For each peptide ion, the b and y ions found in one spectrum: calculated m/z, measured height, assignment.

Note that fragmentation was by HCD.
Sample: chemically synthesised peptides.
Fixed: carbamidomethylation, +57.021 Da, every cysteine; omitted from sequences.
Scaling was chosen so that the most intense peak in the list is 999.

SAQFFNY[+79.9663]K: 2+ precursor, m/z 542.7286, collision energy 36
147.113 230 y1
159.076 559 b2
287.135 210 b3
326.131 70 y4²⁺
390.142 999 y2
399.665 10 y5²⁺
434.203 10 b4
504.185 919 y3
651.254 969 y4
798.322 639 y5
997.418 10 y7

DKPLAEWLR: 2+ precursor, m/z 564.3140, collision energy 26
175.119 20 y1
244.129 200 b2
442.753 519 y7²⁺
454.266 10 b4
474.282 30 y3
506.801 120 y8²⁺
525.303 10 b5
603.325 50 y4
674.362 120 y5
787.446 60 y6
884.499 999 y7

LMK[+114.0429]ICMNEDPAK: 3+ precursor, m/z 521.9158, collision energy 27
147.113 240 y1
218.150 100 y2
244.138 30 b3²⁺
245.132 240 b2
300.681 40 b4²⁺
315.203 959 y3
380.696 80 b5²⁺
402.681 40 y7²⁺
430.230 470 y4
446.216 30 b6²⁺
482.697 170 y8²⁺
487.270 430 b3
503.238 50 b7²⁺
539.239 90 y9²⁺
559.272 410 y5
600.354 250 b4
660.308 809 y10²⁺
673.315 999 y6
725.828 490 y11²⁺
760.384 899 b5
804.356 629 y7
891.425 130 b6
964.386 519 y8
1077.470 160 y9

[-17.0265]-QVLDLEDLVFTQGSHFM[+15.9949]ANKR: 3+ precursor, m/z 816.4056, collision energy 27
175.119 110 y1
211.108 30 b2
303.214 20 y2
324.192 230 b3
417.257 10 y3
439.219 999 b4
460.232 20 y7²⁺
488.294 20 y4
503.748 10 y8²⁺
532.259 80 y9²⁺
552.303 330 b5
596.288 70 y10²⁺
635.329 30 y5
646.812 270 y11²⁺
681.345 120 b6
720.346 859 y12²⁺
769.880 629 y13²⁺
782.398 40 y6
796.372 170 b7
826.422 320 y14²⁺
883.936 779 y15²⁺
909.456 80 b8
919.457 20 y7
948.457 859 y16²⁺
1004.999 290 y17²⁺
1006.489 20 y8
1008.525 40 b9
1062.513 270 y18²⁺
1063.510 130 y9
1119.055 20 y19²⁺
1191.569 10 y10
1292.616 20 y11
1439.685 20 y12
1538.753 20 y13

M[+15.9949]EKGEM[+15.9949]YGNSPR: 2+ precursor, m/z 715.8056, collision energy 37
175.119 207 y1
272.172 448 y2
277.085 482 b2
359.204 276 y3
405.180 103 b3
462.202 138 b4
473.247 172 y4
530.268 827 y5
577.767 689 y10²⁺
591.244 103 b5
642.288 138 y11²⁺
693.331 999 y6
840.367 310 y7
969.409 207 y8
1026.431 964 y9
1154.526 241 y10
1283.568 69 y11

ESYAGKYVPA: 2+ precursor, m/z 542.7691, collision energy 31
187.108 999 y2
217.082 40 b2
286.176 10 y3
380.145 30 b3
451.182 20 b4
634.356 50 y6
636.299 30 b6
705.393 50 y7
799.362 60 b7
868.456 20 y8
898.430 130 b8

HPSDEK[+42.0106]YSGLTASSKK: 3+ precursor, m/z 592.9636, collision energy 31
147.113 70 y1
235.119 370 b2
275.208 60 y2
311.182 120 y6²⁺
362.240 100 y3
367.724 90 y7²⁺
368.667 400 b6²⁺
396.235 110 y8²⁺
437.178 70 b4
439.751 270 y9²⁺
449.272 230 y4
450.198 130 b7²⁺
493.714 120 b8²⁺
520.309 350 y5
521.282 110 y10²⁺
522.225 80 b9²⁺
566.221 120 b5
606.335 20 y11²⁺
621.357 989 y6
629.291 70 b11²⁺
708.326 60 b13²⁺
728.370 60 y13²⁺
734.441 210 y7
736.326 999 b6
771.886 110 y14²⁺
791.462 739 y8
820.412 480 y15²⁺
878.494 939 y9
899.389 250 b7
986.421 80 b8
1041.557 370 y10
1043.443 400 b9
1156.527 30 b10

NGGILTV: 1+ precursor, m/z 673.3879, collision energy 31
172.072 270 b2
219.134 80 y2
229.093 999 b3
332.218 30 y3
342.177 519 b4
455.261 50 b5
556.309 30 b6

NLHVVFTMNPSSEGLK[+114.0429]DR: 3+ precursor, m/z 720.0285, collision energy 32
175.119 280 y1
228.134 220 b2
290.146 100 y2
365.193 519 b3
406.227 80 b7²⁺
464.262 490 b4
532.284 260 y3
551.778 849 y9²⁺
563.330 589 b5
645.368 180 y4
702.389 839 y5
710.398 360 b6
811.446 509 b7
831.432 450 y6
918.464 969 y7
942.487 290 b8
1005.496 619 y8
1056.530 509 b9
1102.549 999 y9
1216.592 150 y10

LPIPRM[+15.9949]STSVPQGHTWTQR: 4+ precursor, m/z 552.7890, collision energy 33
175.119 70 y1
211.144 380 b2
303.178 30 y2
370.853 40 y9³⁺
404.225 80 y3
414.709 110 y6²⁺
443.220 80 y7²⁺
507.249 40 y8²⁺
555.776 859 y9²⁺
590.305 190 y4
602.310 90 b16³⁺
605.310 50 y10²⁺
628.976 999 y16³⁺
648.826 30 y11²⁺
666.671 180 y17³⁺
691.352 310 y5
699.022 270 y18³⁺
699.350 330 y12²⁺
828.411 100 y6
885.433 250 y7
942.960 40 y16²⁺
999.529 10 b9
1013.491 80 y8
1110.544 250 y9

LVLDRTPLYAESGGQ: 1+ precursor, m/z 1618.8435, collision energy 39
147.076 110 y1
204.098 90 y2
213.160 729 b2
261.119 60 y3
326.244 130 b3
348.151 150 y4
441.271 150 b4
597.372 789 b5
698.420 170 b6
711.294 100 y7
908.556 50 b8
921.431 160 y9
1071.620 50 b9
1178.580 999 y11
1271.699 280 b11
1472.774 120 b14

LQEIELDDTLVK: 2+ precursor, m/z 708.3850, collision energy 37
147.113 190 y1
242.150 999 b2
246.181 260 y2
359.265 160 y3
371.193 480 b3
460.313 270 y4
484.277 20 b4
575.340 180 y5
690.367 170 y6
803.451 180 y7
932.494 190 y8
1045.578 120 y9
1174.620 140 y10

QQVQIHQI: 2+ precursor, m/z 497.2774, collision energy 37
132.102 91 y1
257.124 148 b2
260.160 318 y2
356.193 148 b3
397.219 999 y3
431.730 170 b7²⁺
510.303 204 y4
638.362 170 y5
734.394 34 b6
737.430 204 y6

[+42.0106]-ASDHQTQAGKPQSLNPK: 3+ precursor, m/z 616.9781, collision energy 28
147.113 90 y1
201.087 10 b2
244.166 779 y2
358.208 80 y3
392.222 500 y7²⁺
405.672 20 b7²⁺
441.191 40 b8²⁺
453.173 140 b4
456.269 70 y8²⁺
471.293 20 y4
484.780 60 y9²⁺
520.298 50 y10²⁺
533.749 30 b10²⁺
558.325 100 y5
581.231 190 b5
582.276 60 b11²⁺
584.328 20 y11²⁺
634.852 130 y12²⁺
646.305 40 b12²⁺
682.279 160 b6
686.383 40 y6
689.821 50 b13²⁺
698.881 130 y13²⁺
746.363 80 b14²⁺
767.410 90 y14²⁺
783.436 999 y7
803.384 509 b15²⁺
810.338 220 b7
824.924 30 y15²⁺
868.440 90 y16²⁺
881.375 370 b8
911.531 30 y8
938.396 420 b9
968.552 60 y9
1039.589 40 y10
1066.491 170 b10